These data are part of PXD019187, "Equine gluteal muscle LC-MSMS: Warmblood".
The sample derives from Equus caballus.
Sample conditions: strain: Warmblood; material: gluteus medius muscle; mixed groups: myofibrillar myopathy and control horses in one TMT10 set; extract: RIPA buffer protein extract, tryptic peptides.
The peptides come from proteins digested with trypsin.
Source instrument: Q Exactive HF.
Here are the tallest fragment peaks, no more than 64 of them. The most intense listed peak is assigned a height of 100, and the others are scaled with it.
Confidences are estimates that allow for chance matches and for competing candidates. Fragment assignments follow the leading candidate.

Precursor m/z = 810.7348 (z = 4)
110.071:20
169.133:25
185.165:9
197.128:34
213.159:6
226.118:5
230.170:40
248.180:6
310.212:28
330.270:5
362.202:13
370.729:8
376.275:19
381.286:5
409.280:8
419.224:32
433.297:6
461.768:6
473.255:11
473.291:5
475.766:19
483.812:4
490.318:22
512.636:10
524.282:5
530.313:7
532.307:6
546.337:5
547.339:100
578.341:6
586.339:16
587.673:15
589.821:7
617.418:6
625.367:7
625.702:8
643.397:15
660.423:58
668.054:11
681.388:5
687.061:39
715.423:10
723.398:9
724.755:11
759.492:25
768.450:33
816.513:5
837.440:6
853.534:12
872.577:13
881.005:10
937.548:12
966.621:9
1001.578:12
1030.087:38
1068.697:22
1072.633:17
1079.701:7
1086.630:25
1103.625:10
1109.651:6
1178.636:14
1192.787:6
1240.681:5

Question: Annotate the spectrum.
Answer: y1 376.275, y2 490.318, y3 547.339, y4 660.423, y5 759.492, y6 872.577, y8 1068.697, b2 473.255, b3 586.339, b4 723.398, b4++ 362.202, b5 837.440, b5++ 419.224, b6++ 475.766, b7++ 532.307, b8 1178.636, b8++ 589.821, b9++ 768.450, b9+++ 512.636, b11++ 881.005, b11+++ 587.673, b12++ 937.548, b12+++ 625.367, b13++ 1001.578, b13+++ 668.054, b14++ 1030.087, b14+++ 687.061, b15++ 1086.630, b15+++ 724.755, y2-NH3 473.291, y3-NH3 530.313, y4-NH3 643.397, int. PV-CO 169.133, int. VL-CO 185.165, int. PV 197.128, int. VL 213.159, int. PQ 226.118, int. IPV 310.212, int. PVLV 409.280, int. PQLQG 524.282, imm. H 110.071, tag ion 230.170, b12+++ isotope 625.702

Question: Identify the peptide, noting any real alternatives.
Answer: [+229.1629]-NELHNLLDK[+229.1629]PQLQGIPVLVLGNK[+229.1629] (prob. 99%)

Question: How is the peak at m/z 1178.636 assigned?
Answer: At m/z 1178.636 the ion is b8, which denotes the first 8 residues (NELHNLLD), charge 1+.

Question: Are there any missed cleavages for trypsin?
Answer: No.